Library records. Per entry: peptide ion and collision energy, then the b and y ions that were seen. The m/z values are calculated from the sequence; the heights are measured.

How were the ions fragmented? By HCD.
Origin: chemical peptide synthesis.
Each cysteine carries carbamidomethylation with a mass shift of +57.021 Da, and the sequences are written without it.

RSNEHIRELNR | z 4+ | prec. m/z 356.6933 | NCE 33
175.119  3401 (y1)
244.140  2400 (b2)
289.162  2000 (y2)
298.495  300 (b7^3)
312.646  700 (b5^2)
313.182  1500 (y7^3)
341.509  200 (b8^3)
344.198  2600 (y5^2)
358.183  5298 (b3)
369.188  300 (b6^2)
400.741  10000 (y6^2)
402.246  1801 (y3)
469.270  4399 (y7^2)
487.226  3701 (b4)
511.760  200 (b8^2)
531.289  2400 (y4)
533.791  700 (y8^2)
590.813  300 (y9^2)
624.285  900 (b5)
634.329  400 (y10^2)

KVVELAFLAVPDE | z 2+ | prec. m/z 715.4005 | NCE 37
148.060  300 (y1)
263.087  2600 (y2)
327.239  300 (b3)
360.140  10000 (y3)
456.282  200 (b4)
459.209  300 (y4)
569.366  400 (b5)
640.403  700 (b6)
787.471  1000 (b7)
900.555  500 (b8)
971.592  800 (b9)
1070.661  200 (b10)

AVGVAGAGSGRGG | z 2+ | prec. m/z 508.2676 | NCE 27
171.113  3201 (b2)
228.134  4700 (b3)
327.203  3401 (b4)
345.170  900 (y9^2)
346.183  500 (y4)
394.704  400 (y10^2)
398.240  1700 (b5)
423.215  1100 (y11^2)
433.215  600 (y5)
442.241  100 (b11^2)
455.261  300 (b6)
472.749  400 (y12^2)
490.237  3601 (y6)
526.298  500 (b7)
561.274  1400 (y7)
618.295  7402 (y8)
689.333  10000 (y9)
788.401  500 (y10)
845.422  3501 (y11)

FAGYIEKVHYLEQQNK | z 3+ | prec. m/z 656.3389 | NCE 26
219.113  2400 (b2)
261.156  400 (y2)
276.134  1000 (b3)
439.198  400 (b4)
517.273  400 (y4)
523.277  600 (b9^2)
530.265  600 (y8^2)
604.809  400 (b10^2)
643.846  600 (y10^2)
646.315  800 (y5)
708.367  1801 (y11^2)
759.400  1000 (y6)
764.910  3401 (y12^2)
846.441  1200 (y13^2)
874.952  10000 (y14^2)
910.471  2800 (y15^2)
922.463  1000 (y7)
1059.522  600 (y8)
1158.590  200 (y9)

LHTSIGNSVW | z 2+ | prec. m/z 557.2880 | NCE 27
205.097  10000 (y1)
251.150  600 (b2)
304.166  1100 (y2)
305.171  200 (b6^2)
352.198  600 (b3)
362.193  200 (b7^2)
405.709  1500 (b8^2)
439.230  400 (b4)
552.314  800 (b5)
609.336  500 (b6)
723.378  1600 (b7)
810.410  5200 (b8)
909.479  6499 (b9)

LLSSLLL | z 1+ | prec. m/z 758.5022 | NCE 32
227.175  8159 (b2)
245.186  2644 (y2)
314.207  3909 (b3)
358.270  345 (y3)
401.239  10000 (b4)
514.324  6094 (b5)
627.408  1035 (b6)

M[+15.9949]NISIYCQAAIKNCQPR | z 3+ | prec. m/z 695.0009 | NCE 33
175.119  3601 (y1)
262.086  10000 (b2)
272.172  2700 (y2)
375.170  4099 (b3)
400.230  1100 (y3)
529.282  1200 (y9^2)
560.261  1801 (y4)
593.311  1200 (y10^2)
673.327  5000 (y11^2)
674.304  6602 (y5)
754.858  9502 (y12^2)
802.399  8901 (y6)
811.401  3501 (y13^2)
854.917  9302 (y14^2)
911.459  1801 (y15^2)
915.483  5498 (y7)
968.480  1300 (y16^2)
986.520  7100 (y8)
1057.557  6001 (y9)
1185.616  3701 (y10)
1345.646  2400 (y11)
1508.710  2400 (y12)